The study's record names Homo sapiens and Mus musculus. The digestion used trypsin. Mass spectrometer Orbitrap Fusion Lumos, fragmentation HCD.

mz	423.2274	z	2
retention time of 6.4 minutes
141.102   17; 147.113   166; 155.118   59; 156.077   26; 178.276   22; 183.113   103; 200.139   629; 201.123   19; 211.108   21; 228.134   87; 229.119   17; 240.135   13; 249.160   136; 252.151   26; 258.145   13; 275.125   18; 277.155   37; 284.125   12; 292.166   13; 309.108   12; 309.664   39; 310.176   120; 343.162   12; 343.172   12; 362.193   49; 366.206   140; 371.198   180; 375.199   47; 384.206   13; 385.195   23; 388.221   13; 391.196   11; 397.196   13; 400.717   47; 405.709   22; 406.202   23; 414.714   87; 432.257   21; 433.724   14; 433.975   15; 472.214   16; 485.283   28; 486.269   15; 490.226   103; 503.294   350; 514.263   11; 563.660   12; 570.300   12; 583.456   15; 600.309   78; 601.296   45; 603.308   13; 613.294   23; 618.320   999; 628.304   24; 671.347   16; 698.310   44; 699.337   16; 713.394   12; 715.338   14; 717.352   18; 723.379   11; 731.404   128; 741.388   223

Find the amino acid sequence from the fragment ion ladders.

Taking the precursor at m/z 423.2274 with its charge of 2+, we get a neutral mass of 844.440 Da.

y ladder, read from the C-terminal end, beginning with water plus a proton (19.018):
y1 147.113: +128.095 = K
y3 432.257: +285.144 = tentatively E + R, or V + W, order unknown
y4 503.294: +71.037 = A
y5 618.320: +115.026 = D
y6 731.404: +113.084 = L/I
Step from the final y ion to the whole peptide (MH+): 114.04 = N

In the b series, reading runs from the N-terminus and begins at a proton (1.007):
b2 228.134: +227.127 = tentatively A + R, or L/I + N, or Q + V, order unknown
b3 343.162: +115.028 = D
b5 570.300: +227.138 = tentatively A + R, or L/I + N, or Q + V, order unknown
b6 699.337: +129.037 = E
Last b ion to MH+ minus water: 128.10 = K

The complement of y 432.257 lies 156.10 from b 570.300: R

The matching sequence is NLDAREK, which has a calculated mass of 844.440 Da. The ladders do not distinguish L from I.

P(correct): 99%
Explained peaks: [(147.113, "y1"), (200.139, "a2"), (201.123, "internal-LD-CO"), (211.108, "b2-NH3"), (228.134, "b2"), (229.119, "internal-LD"), (252.151, "y4++"), (258.145, "y2-H2O"), (309.664, "y5++"), (343.162, "b3"), (343.172, "internal-DAR"), (366.206, "y6++"), (414.714, "parent-NH3++"), (432.257, "y3"), (472.214, "internal-DARE"), (485.283, "y4-H2O"), (486.269, "y4-NH3"), (503.294, "y4"), (570.300, "b5"), (600.309, "y5-H2O"), (601.296, "y5-NH3"), (618.320, "y5"), (671.347, "a6"), (699.337, "b6"), (713.394, "y6-H2O"), (731.404, "y6")]